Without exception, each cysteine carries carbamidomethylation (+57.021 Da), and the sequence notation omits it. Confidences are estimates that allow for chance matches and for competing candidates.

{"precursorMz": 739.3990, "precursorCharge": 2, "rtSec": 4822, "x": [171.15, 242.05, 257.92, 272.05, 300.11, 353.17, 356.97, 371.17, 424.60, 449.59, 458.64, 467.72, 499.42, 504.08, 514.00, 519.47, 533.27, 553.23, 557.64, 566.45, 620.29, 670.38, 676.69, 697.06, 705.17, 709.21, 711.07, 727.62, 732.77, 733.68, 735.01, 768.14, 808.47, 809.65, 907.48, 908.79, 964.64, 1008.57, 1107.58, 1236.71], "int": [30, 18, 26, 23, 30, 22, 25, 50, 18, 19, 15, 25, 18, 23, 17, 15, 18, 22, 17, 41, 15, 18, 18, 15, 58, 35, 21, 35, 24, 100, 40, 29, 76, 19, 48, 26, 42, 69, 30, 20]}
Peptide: LGAEVTVIEYLDR
Match confidence: 99%
Calculated monoisotopic mass: 1476.7824 Da; Mass error: +0.7 ppm; Explained intensity: 38%; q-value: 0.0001
Fragment annotation:
- y4, 566.45
- y6, 808.47
- y7, 907.48
- y8, 1008.57
- y9, 1107.58
- y10, 1236.71
- b2, 171.15
- b3, 242.05
- b4, 371.17
- b7, 670.38
- b4-H2O, 353.17
- b6-H2O, 553.23
- y6 iso1, 809.65

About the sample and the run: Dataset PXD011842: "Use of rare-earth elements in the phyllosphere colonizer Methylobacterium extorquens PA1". The specimen is from Methylorubrum extorquens PA1. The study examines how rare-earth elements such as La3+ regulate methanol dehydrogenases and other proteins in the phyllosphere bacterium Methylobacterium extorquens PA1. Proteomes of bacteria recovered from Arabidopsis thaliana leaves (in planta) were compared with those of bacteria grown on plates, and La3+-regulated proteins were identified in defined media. The sample: strain: PA1; material: bacterial cells; setting: in planta (Arabidopsis thaliana phyllosphere). The protein sample was treated with trypsin for digestion. Fragmentation was carried out by HCD, with Orbitrap Fusion as the instrument. Fragment masses are of low resolution, good to about 0.5 m/z.